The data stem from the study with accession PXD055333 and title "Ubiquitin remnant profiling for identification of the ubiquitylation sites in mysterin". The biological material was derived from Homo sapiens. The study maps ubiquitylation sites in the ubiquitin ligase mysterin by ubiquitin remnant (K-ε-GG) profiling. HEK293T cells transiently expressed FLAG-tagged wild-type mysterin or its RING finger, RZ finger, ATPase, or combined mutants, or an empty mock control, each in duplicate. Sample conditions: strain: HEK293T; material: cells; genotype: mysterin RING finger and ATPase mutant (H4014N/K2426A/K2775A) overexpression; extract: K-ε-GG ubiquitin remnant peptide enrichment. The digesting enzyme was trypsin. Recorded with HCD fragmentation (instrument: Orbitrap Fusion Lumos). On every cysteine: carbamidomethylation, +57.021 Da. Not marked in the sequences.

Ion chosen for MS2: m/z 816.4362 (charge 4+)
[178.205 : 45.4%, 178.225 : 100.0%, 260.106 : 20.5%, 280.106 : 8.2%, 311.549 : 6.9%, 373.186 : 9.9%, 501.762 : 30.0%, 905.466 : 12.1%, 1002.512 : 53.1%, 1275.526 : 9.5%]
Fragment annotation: {"y9": 1002.512, "y9^2": 501.762, "b2": 260.106, "y8": 905.466, "b3": 373.186}
Ranking: {"MQIFVK[GG]TLTGK[GG]TITLEVEPSDTIENVK": "35%", "something unlisted": "65%"}
Observed mass: 3261.716 Da